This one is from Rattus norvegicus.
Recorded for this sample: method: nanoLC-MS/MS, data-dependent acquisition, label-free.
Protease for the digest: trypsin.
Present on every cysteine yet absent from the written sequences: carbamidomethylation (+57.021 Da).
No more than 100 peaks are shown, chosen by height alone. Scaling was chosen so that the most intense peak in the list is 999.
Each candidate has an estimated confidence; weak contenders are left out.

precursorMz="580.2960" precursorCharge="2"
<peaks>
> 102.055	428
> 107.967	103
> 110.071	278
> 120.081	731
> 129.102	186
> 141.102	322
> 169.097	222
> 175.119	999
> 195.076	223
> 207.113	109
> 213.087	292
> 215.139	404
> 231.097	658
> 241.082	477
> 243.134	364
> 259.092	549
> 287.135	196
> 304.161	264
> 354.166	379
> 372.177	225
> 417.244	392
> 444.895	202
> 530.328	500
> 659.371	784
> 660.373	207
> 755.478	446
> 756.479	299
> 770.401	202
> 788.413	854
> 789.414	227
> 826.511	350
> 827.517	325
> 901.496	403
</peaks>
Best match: EELEELLER (0.99)
Modified residues: none
Elemental formula: C49H82N12O20
Intensity explained: 68%
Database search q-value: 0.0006
Fragment matches: 102.055: a1 | 175.119: y1 | 215.139: internal EL-CO | 231.097: a2 | 241.082: b2-H2O | 243.134: internal EL | 259.092: b2 | 287.135: y2-NH3 | 304.161: y2 | 354.166: b3-H2O | 372.177: b3 | 417.244: y3 | 530.328: y4 | 659.371: y5 | 660.373: y5 13C | 770.401: y6-H2O | 788.413: y6 | 789.414: y6 13C | 901.496: y7